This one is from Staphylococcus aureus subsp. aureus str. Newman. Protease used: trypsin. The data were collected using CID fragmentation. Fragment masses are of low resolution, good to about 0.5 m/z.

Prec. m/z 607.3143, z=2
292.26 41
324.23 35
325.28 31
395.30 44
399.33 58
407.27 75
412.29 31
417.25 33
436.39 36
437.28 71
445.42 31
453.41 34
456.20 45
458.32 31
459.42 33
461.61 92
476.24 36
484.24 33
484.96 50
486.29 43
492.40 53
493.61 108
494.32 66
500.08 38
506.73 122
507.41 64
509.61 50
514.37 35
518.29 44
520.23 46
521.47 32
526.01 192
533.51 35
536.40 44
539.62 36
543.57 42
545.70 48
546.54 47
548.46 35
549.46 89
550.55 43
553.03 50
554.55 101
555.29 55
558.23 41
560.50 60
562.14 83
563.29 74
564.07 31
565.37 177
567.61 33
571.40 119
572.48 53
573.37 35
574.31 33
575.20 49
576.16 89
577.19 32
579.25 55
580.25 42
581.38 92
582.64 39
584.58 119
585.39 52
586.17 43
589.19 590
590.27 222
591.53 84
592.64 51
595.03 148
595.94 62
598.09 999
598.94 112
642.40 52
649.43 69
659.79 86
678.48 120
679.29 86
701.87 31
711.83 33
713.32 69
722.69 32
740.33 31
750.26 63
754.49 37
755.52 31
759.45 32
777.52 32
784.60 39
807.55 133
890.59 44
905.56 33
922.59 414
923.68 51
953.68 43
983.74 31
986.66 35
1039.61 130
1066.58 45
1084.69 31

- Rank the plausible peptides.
  YKDEIKFDR [99%]

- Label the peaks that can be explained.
  598.09  prec-H2O++
922.59  y7+
526.01  y8++
565.37  y4+
807.55  y6+
1039.61  b8+
678.48  y5+
407.27  b3+
437.28  y3+
649.43  b5+
923.68  y7+ iso1
518.29  b4-H2O+
536.40  b4+
292.26  b2+
905.56  y7-NH3+
759.45  b6-H2O+
777.52  b6+

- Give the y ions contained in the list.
  y3, y4, y5, y6, y7 and y8.